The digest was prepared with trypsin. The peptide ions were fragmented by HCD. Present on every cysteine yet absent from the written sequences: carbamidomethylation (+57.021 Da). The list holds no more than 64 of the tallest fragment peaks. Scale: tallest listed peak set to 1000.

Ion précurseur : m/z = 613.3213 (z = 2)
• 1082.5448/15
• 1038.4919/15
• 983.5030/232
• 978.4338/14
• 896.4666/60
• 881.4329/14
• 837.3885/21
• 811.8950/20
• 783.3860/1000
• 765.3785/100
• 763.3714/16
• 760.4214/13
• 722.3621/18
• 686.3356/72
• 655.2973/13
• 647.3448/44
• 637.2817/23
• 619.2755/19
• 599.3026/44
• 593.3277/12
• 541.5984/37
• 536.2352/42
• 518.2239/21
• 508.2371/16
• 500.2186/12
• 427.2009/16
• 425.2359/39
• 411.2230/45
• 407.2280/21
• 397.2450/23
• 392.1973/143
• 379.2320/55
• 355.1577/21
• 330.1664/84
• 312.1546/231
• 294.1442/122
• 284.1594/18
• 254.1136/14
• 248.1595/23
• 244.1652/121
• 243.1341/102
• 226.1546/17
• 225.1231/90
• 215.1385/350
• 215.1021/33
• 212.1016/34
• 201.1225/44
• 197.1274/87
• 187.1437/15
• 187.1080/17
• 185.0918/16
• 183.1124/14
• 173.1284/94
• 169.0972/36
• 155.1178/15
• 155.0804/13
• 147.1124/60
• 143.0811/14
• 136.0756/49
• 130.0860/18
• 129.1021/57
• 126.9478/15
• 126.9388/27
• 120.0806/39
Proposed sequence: ELSLPSSTYTK (prob. 99%)
Mods: none | Calculated monoisotopic mass: 1224.6238 Da | Error: +3.5 ppm | Explained intensity: 73% | Backbone bonds with an ion: 8 of 10 | Measured neutral mass: 1224.628 Da | Order not fixed by the main ion series: E1-L2, S7-T8
Fragment annotation: y7 at 783.39 | a2 at 215.14 | y9 at 983.50 | b3-H2O at 312.15 | y7^2 at 392.20 | b2 at 243.13 | y7-H2O at 765.38 | int. LS-CO at 173.13 | b2-H2O at 225.12 | b3 at 330.17 | y6 at 686.34 | y1 at 147.11 | y8 at 896.47 | y1-H2O at 129.10 | immonium Y at 136.08 | y3 at 411.22 | y5 at 599.30 | int. LS at 201.12 | int. PSSTY at 536.24 | b4-H2O at 425.24 | y2 at 248.16 | int. PSSTYT at 637.28 | y1-NH3 at 130.09 | int. PS at 185.09 | int. LS-H2O at 183.11